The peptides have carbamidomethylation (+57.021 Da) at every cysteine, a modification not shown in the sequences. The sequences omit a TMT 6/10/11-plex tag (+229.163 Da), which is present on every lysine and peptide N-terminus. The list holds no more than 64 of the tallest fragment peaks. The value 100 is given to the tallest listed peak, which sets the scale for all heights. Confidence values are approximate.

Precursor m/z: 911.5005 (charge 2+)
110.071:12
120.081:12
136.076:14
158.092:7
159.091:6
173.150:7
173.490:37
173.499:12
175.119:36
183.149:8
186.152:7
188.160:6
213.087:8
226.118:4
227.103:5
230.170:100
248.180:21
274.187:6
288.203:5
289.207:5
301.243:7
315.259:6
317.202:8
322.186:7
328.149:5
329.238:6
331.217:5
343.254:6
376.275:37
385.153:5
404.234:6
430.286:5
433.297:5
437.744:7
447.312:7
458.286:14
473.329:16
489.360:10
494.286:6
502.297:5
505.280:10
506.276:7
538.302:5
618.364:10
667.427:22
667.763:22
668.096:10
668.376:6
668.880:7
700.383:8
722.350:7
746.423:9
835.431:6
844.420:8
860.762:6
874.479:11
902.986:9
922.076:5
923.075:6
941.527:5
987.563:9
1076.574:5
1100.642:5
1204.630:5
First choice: SSTLQQLISETMVR
How sure: 99%
Mods: only the fixed ones
Chemical formula: C74[13C]4H137N20[15N]O26S
Calculated mass: 1820.9869 Da
Matched intensity: 37%
Cleavages seen: 11 of 13
Observed mass: 1820.986 Da
Order not shown by the fragments: S9-E10, T11-M12
Fragment assignments:
| m/z | ion |
|---|---|
| 175.119 | y1 |
| 274.187 | y2 |
| 506.276 | y4 |
| 722.350 | y6 |
| 835.431 | y7 |
| 1076.574 | y9 |
| 1204.630 | y10 |
| 317.202 | b1 |
| 404.234 | b2 |
| 505.280 | b3 |
| 618.364 | b4 |
| 746.423 | b5 |
| 874.479 | b6 |
| 987.563 | b7 |
| 1100.642 | b8 |
| 158.092 | y1-17 |
| 289.207 | a1 |
| 902.986 | p-17^2 |
| 230.170 | whole tag |

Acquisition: Species sampled: Sus scrofa domesticus. The sample: strain: Large White; material: myocardial tissue. The enzyme used for digestion was trypsin. How were the spectra acquired? On Orbitrap Fusion, using HCD.